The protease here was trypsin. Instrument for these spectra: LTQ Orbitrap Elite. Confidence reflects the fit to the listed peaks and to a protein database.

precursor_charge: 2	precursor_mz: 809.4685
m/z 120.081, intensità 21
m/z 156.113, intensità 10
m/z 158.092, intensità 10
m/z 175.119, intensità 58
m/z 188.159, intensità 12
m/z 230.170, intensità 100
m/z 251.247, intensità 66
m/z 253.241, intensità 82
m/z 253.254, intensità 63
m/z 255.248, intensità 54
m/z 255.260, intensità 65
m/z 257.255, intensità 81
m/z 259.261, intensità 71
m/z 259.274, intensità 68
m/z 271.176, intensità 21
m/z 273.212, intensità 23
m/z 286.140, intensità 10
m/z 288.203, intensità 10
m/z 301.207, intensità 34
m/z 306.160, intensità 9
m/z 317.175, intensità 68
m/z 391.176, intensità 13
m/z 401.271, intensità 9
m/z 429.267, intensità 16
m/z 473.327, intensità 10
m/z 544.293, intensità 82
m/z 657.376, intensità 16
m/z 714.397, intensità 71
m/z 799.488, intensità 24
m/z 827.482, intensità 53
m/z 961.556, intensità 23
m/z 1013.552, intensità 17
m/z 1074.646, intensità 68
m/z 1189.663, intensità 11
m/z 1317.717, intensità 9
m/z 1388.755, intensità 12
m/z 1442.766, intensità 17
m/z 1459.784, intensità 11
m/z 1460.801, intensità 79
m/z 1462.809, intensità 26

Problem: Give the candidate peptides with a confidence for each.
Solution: (tmt)-AQDIGIWFGILR (prob. 99%)

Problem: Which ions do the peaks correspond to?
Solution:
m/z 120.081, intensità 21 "imm(F)"
m/z 156.113, intensità 10 "n/a"
m/z 158.092, intensità 10 "y1-NH3"
m/z 175.119, intensità 58 "y1"
m/z 188.159, intensità 12 "n/a"
m/z 230.170, intensità 100 "intact tag"
m/z 251.247, intensità 66 "n/a"
m/z 253.241, intensità 82 "n/a"
m/z 253.254, intensità 63 "n/a"
m/z 255.248, intensità 54 "n/a"
m/z 255.260, intensità 65 "n/a"
m/z 257.255, intensità 81 "n/a"
m/z 259.261, intensità 71 "n/a"
m/z 259.274, intensità 68 "n/a"
m/z 271.176, intensità 21 "y2-NH3"
m/z 273.212, intensità 23 "a1"
m/z 286.140, intensità 10 "int. DIG"
m/z 288.203, intensità 10 "y2"
m/z 301.207, intensità 34 "b1"
m/z 306.160, intensità 9 "n/a"
m/z 317.175, intensità 68 "n/a"
m/z 391.176, intensità 13 "int. WFG"
m/z 401.271, intensità 9 "a2"
m/z 429.267, intensità 16 "b2"
m/z 473.327, intensità 10 "n/a"
m/z 544.293, intensità 82 "b3"
m/z 657.376, intensità 16 "b4"
m/z 714.397, intensità 71 "b5"
m/z 799.488, intensità 24 "a6"
m/z 827.482, intensità 53 "b6"
m/z 961.556, intensità 23 "y8"
m/z 1013.552, intensità 17 "b7"
m/z 1074.646, intensità 68 "y9"
m/z 1189.663, intensità 11 "y10"
m/z 1317.717, intensità 9 "y11"
m/z 1388.755, intensità 12 "n/a"
m/z 1442.766, intensità 17 "n/a"
m/z 1459.784, intensità 11 "n/a"
m/z 1460.801, intensità 79 "n/a"
m/z 1462.809, intensità 26 "n/a"